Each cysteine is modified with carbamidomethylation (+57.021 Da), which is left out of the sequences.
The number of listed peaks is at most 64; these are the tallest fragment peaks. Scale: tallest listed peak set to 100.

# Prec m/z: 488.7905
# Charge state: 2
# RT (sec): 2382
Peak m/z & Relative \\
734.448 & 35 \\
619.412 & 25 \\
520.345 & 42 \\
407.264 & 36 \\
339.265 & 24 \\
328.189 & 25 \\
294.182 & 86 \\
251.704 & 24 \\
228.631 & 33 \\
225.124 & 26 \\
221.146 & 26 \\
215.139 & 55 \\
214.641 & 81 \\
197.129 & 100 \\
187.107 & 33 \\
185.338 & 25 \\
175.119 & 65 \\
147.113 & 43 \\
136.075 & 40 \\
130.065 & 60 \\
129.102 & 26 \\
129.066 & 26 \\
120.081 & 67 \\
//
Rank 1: EIDVLIFK (confident, 99%)
Molecular formula: C47H77N9O13; Calculated mass: 975.5641 Da; Precursor mass error: +2.4 ppm; Explained intensity: 46%; Cleavages seen: 6 of 7; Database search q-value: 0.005; From protein: Keratinocyte differentiation factor 1 (KDF1, Q8NAX2); Location: 238-245; Organism: Homo sapiens; Residues the ladder does not order: E1-I2
Fragment ions:
  294.182 y2
  120.081 immonium F
  215.139 a2
  147.113 y1
  520.345 y4
  407.264 y3
  734.448 y6
  225.124 b2-H2O
  129.102 y1-H2O
  619.412 y5
  328.189 IDV internal

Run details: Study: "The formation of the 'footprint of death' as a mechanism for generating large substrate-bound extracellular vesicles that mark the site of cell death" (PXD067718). Origin (species): Homo sapiens. The digest was prepared with trypsin. MS instrument: Orbitrap Eclipse | fragmentation: HCD.